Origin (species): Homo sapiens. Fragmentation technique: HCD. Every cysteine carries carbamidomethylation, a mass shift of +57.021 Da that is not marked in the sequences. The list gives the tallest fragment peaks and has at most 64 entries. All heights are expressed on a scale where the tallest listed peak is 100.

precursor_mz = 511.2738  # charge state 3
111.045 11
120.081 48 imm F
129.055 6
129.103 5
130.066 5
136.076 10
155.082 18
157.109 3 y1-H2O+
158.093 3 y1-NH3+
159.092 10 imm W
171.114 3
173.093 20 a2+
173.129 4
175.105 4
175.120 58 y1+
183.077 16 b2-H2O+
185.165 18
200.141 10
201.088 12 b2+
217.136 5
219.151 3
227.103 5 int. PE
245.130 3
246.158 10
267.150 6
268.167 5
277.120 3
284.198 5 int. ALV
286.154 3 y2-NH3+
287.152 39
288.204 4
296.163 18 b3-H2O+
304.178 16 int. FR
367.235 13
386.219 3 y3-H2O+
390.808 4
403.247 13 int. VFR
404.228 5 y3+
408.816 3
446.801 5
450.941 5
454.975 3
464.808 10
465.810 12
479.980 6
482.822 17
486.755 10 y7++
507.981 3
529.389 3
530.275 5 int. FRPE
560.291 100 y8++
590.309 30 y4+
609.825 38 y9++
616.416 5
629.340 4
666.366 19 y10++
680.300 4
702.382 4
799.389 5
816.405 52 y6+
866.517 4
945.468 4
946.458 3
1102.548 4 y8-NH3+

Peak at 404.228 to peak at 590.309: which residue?
The gap comes to 186.081. The residue that fits is tryptophan (W), residue mass 186.079.

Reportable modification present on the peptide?
No, none to report.

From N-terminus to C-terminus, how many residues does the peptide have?
The peptide has 12 residues.

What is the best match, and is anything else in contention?
EALVFRPEWTQR
Assignment confidence: 99%

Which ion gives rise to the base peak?
m/z 560.291: y8++, the last 8 residues (FRPEWTQR), charge 2+.

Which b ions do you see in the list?
b2.

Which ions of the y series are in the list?
y1, y3, y4, y6, y7, y8, y9 and y10.

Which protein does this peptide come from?
EPM2A-interacting protein 1 (EPM2AIP1, Q7L775), residues 14 to 25.